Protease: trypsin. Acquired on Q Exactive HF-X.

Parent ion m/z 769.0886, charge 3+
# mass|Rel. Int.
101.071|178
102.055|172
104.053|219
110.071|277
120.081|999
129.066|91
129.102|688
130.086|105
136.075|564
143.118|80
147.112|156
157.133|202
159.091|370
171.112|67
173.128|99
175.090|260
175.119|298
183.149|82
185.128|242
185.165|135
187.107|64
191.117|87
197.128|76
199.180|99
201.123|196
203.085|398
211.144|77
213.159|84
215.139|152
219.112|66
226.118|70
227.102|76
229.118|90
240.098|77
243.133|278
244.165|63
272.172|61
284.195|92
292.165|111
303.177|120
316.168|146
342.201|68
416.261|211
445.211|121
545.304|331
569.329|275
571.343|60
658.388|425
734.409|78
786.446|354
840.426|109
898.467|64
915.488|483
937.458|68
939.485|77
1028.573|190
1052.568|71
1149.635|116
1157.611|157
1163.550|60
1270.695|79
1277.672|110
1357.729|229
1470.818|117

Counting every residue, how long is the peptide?
Number of residues: 19.

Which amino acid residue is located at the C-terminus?
R, arginine.

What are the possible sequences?
MALEVYKLSLEIEQLELQR - very high, 99%

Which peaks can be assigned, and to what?
175.119,y1+
303.177,y2+
416.261,y3+
545.304,y4+
658.388,y5+
786.446,y6+
915.488,y7+
1028.573,y8+
1157.611,y9+
1270.695,y10+
1357.729,y11+
1470.818,y12+
203.085,b2+
316.168,b3+
445.211,b4+
1277.672,b11+
898.467,y7-NH3+
175.090,a2+
157.133,internal AL-CO
173.128,internal LS-CO
185.128,internal AL
201.123,internal LS
215.139,internal LE-CO
229.118,internal EV
243.133,internal LE
292.165,internal YK
342.201,internal LEV
101.071,imm(Q)
102.055,imm(E)
104.053,imm(M)
136.075,imm(Y)

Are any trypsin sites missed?
Cleavage did not occur after K7; the total is 1.

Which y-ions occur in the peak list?
y1, y2, y3, y4, y5, y6, y7, y8, y9, y10, y11 and y12.

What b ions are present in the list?
b2, b3, b4 and b11.

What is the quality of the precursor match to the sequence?
Theoretical m/z = 769.0872, thus error = +1.8 ppm.